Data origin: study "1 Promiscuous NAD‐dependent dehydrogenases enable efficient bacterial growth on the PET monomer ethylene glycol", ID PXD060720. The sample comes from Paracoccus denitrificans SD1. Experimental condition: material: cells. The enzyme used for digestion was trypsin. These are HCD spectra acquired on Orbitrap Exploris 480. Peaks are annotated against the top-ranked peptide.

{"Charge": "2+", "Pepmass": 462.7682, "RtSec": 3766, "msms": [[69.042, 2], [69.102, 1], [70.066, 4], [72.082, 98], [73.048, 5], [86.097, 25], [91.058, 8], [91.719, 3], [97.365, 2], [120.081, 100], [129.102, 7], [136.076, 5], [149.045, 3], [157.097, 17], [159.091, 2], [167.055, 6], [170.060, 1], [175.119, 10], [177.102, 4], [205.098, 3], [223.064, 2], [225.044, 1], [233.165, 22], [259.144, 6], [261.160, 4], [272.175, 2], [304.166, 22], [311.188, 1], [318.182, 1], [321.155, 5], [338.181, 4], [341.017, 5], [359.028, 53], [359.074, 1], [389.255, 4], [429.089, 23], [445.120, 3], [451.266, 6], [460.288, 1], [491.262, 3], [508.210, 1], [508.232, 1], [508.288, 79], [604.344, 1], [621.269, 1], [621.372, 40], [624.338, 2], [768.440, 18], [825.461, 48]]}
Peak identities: immonium F = 120.081, immonium V = 72.082, y4 = 508.288, y7 = 825.461, y5 = 621.372, immonium L/I = 86.097, b3 = 304.166, FI-CO internal = 233.165, y6 = 768.440, b2 = 157.097, y1 = 175.119, a2 = 129.102, y3 = 451.266, y2-NH3 = 321.155, immonium Y = 136.076, y2 = 338.181, GF-CO internal = 177.102, FI internal = 261.160, y4-NH3 = 491.262, GF internal = 205.098, GFI internal = 318.182, y5-NH3 = 604.344, y5++ = 311.188
Top candidate: VGFIGLYR [confident]
Modifications: none
Precursor mass error: -1.1 ppm
Bonds covered: 7 of 7
Order taken from the database: none